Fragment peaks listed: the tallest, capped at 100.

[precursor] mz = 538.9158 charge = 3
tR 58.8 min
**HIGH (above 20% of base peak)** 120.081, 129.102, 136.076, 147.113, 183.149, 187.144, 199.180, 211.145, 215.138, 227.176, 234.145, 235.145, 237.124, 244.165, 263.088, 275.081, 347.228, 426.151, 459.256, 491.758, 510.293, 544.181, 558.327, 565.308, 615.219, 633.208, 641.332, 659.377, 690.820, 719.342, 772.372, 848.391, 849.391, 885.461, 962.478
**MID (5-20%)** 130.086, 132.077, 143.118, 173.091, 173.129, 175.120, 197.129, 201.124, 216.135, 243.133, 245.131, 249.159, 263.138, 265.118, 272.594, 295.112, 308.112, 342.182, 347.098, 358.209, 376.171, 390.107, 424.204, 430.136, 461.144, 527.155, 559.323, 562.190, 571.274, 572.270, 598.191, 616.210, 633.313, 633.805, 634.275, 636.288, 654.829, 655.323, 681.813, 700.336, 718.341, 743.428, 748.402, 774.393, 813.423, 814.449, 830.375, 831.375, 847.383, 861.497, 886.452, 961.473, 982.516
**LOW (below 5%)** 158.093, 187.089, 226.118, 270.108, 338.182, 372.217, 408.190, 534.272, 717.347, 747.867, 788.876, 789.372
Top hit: NC[Carbamidomethyl]DATAPLMMYISK (99%)
Modifications: carbamidomethylation on C2
Molecular formula: C68H111N17O22S3
Monoisotopic mass: 1613.7252 Da
Precursor mass error: +0.2 ppm
Bond coverage: 12 of 13
Protein: Tr-type G domain-containing protein (PSYICH_LOCUS7220, A0A9P0CXX5)
Location: 373-386
Protein's organism: Psylliodes chrysocephalus
Stretches of unproven order: N1-C2
Interpreted peaks: 129.102 [y1-18], 130.086 [y1-17], 136.076 [immonium Y], 147.113 [y1], 216.135 [y2-18], 234.145 [y2], 275.081 [b2], 342.182 [internal PLM], 347.228 [y3], 376.171 [internal LMM], 390.107 [b3], 426.151 [internal MMY], 461.144 [b4], 491.758 [y8(2+)], 510.293 [y4], 544.181 [b5-18], 562.190 [b5], 615.219 [b6-18], 636.288 [internal PLMMY], 641.332 [y5], 772.372 [y6], 885.461 [y7], 982.516 [y8]

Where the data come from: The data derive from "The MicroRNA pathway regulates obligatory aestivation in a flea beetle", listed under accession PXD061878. The sample originates from Psylliodes chrysocephalus. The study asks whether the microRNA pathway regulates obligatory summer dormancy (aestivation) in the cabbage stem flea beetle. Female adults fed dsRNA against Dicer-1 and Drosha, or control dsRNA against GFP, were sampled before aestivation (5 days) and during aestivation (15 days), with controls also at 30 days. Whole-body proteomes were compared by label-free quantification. Experimental condition: material: whole body, adult females (pool of 4). Digestion of the proteins employed trypsin. Instrument used: Q Exactive. Fragmentation used: HCD.